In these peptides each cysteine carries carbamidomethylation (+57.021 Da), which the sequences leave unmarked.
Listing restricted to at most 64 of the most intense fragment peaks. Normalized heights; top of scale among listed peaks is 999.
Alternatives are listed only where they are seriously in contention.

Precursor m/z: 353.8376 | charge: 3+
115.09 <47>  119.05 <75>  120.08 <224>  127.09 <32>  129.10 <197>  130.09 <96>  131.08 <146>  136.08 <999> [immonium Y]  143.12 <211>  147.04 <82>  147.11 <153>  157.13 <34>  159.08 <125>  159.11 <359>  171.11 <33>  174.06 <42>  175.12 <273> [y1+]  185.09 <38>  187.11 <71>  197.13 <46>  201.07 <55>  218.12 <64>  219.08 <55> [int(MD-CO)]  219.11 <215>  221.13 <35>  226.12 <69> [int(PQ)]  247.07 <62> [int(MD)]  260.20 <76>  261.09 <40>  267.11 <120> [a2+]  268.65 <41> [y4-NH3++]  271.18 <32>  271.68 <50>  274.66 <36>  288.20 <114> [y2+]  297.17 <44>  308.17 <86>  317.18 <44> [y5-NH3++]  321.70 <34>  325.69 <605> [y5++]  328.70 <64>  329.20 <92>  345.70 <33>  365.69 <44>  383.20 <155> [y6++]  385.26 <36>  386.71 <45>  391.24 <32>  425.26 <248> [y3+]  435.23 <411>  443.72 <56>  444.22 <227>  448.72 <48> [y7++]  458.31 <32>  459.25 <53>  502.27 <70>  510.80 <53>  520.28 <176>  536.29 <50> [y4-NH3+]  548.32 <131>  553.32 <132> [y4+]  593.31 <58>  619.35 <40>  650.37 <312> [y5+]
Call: YMDPQHIR
Posterior probability: 0.99
PTMs: none
Calculated monoisotopic mass: 1058.4967 Da
Precursor mass error: -5.4 ppm
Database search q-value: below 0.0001
Neutral mass: 1058.491 Da
Stretches of unproven order: none

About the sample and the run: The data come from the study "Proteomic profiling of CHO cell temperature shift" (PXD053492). Species: Cricetulus griseus. Digestion protease: trypsin. Setup: Orbitrap Eclipse, HCD.